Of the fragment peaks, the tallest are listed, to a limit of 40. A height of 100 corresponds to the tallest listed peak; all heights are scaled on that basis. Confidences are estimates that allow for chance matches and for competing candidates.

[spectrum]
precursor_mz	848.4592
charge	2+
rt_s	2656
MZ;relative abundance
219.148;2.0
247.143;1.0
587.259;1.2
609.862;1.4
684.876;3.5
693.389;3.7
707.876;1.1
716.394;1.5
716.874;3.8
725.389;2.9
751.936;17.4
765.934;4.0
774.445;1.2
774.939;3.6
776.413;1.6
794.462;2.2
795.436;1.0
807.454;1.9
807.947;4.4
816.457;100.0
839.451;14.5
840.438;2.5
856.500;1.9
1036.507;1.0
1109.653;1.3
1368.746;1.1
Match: VFPSIVGRPRHQGVM(ox) (good)
Modified residues: oxidation on M15 | Monoisotopic mass: 1694.9039 Da | Mass error: -0.0 ppm | Matched intensity: 77% | Backbone bonds with an ion: 5 of 14 | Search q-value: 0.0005 | Precursor neutral mass: 1694.904 Da
What each peak is: 219.148 -> a2, 247.143 -> b2, 587.259 -> y5, 693.389 -> y13-64^2, 716.394 -> b13^2, 716.874 -> y13-17^2, 725.389 -> y13^2, 765.934 -> b14^2, 776.413 -> y7-64, 816.457 -> prec-64^2, 839.451 -> prec-18^2, 856.500 -> b8, 1036.507 -> y9-17, 1109.653 -> b10

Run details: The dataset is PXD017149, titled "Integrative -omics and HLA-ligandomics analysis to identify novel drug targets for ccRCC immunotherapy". Species of origin: Homo sapiens. Sample conditions: material: tumor tissue; clinical group: clear cell renal cell carcinoma; extract: HLA class II peptides (Tü39 and L243 immunoprecipitation). Digestion enzyme: none used. Measured on LTQ Orbitrap (HCD).